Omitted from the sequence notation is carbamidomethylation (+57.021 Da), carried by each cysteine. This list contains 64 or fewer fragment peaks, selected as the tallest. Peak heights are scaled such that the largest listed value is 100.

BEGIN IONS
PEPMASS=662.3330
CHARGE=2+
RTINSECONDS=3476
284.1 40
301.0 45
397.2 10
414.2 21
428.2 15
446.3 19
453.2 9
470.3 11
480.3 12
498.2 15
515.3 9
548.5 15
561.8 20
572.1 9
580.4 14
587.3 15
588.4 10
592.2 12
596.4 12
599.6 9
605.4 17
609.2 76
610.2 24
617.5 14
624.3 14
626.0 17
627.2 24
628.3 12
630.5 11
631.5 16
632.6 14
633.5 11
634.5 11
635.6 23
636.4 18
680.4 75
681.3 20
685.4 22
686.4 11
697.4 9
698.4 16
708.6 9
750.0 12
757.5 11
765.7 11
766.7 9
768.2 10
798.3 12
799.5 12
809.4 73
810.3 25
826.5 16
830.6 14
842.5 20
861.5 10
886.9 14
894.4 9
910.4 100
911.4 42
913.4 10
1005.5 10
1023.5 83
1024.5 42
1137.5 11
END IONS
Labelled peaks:
y(8)	910.4
y(9)	1023.5
y(5)	609.2
y(6)	680.4
y(7)	809.4
b(2)	301.0
y(8) iso1	911.4
y(9) iso1	1024.5
b(2)-NH3	284.1
y(7) iso1	810.3
y(5) iso1	610.2
b(3)	414.2
y(6) iso1	681.3
y(4)	446.3
y(4)-H2O	428.2
b(4)-NH3	498.2
y(5)-NH3	592.2
y(10)	1137.5
y(9)-H2O	1005.5
b(3)-NH3	397.2
b(4)	515.3
Peptide: WNLTEAYDLAK [secure, 99%]
Modified residues: none
Formula: C61H90N14O19
Monoisotopic mass: 1322.6507 Da
Precursor mass error: +0.6 ppm
Matched intensity: 57%
Backbone bonds with an ion: 7 of 10
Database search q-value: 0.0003
From protein: Paraflagellar rod protein 3 (TCDM_07792, V5BDW8)
Position in protein: 69-79
Neutral mass: 1322.651 Da

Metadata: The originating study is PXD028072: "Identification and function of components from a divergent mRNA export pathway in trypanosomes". Sample source (organism): Trypanosoma cruzi Dm28c. Digestion of the proteins employed trypsin. Which instrument? LTQ Orbitrap XL ETD. The fragment scans are low resolution (about ±0.5 m/z).